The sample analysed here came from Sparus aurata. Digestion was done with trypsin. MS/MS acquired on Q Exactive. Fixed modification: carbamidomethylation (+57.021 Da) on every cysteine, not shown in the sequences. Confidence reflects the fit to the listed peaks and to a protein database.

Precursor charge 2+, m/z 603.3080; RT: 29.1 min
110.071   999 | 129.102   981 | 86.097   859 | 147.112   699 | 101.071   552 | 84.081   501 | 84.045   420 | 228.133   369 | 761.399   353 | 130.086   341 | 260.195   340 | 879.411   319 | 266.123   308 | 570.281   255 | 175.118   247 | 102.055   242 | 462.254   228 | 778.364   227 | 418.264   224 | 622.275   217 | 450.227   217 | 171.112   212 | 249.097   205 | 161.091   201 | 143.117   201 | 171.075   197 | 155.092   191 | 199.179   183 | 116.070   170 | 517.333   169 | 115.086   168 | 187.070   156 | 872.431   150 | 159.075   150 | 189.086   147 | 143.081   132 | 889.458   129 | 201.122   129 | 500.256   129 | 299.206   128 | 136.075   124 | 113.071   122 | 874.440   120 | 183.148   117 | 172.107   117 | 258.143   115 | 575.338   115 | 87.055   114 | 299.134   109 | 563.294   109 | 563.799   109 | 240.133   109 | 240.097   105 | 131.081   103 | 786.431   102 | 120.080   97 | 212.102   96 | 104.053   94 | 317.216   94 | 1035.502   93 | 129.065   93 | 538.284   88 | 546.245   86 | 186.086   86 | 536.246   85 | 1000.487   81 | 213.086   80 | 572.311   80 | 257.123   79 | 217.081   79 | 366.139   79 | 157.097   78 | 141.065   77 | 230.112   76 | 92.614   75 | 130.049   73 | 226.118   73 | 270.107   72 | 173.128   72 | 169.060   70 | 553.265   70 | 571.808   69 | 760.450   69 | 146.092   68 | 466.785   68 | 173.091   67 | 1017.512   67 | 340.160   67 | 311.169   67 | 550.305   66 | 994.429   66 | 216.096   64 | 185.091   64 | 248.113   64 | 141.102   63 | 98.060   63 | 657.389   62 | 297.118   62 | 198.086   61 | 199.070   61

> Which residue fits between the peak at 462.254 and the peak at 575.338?
The interval measures 113.084 and matches leucine or isoleucine (L/I), residue mass 113.084.

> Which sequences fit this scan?
STQQGEISDLK, 90%

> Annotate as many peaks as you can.
84.05 -> immonium E-H2O, 84.08 -> immonium K-NH3, 86.10 -> immonium L/I, 101.07 -> immonium Q, 102.06 -> immonium E, 129.10 -> y1-H2O, 130.09 -> y1-NH3, 147.11 -> y1, 161.09 -> a2, 171.08 -> b2-H2O, 189.09 -> b2, 260.20 -> y2, 299.13 -> b3-H2O, 462.25 -> y4, 500.26 -> y9-H2O++, 575.34 -> y5, 761.40 -> y7, 872.43 -> y8-NH3, 889.46 -> y8, 1000.49 -> y9-NH3, 1017.51 -> y9

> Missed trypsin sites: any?
It has none.

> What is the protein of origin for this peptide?
ELKS/RAB6-interacting/CAST family member 1 (LOC115595301, A0A671VQJ0), residues 579 to 589.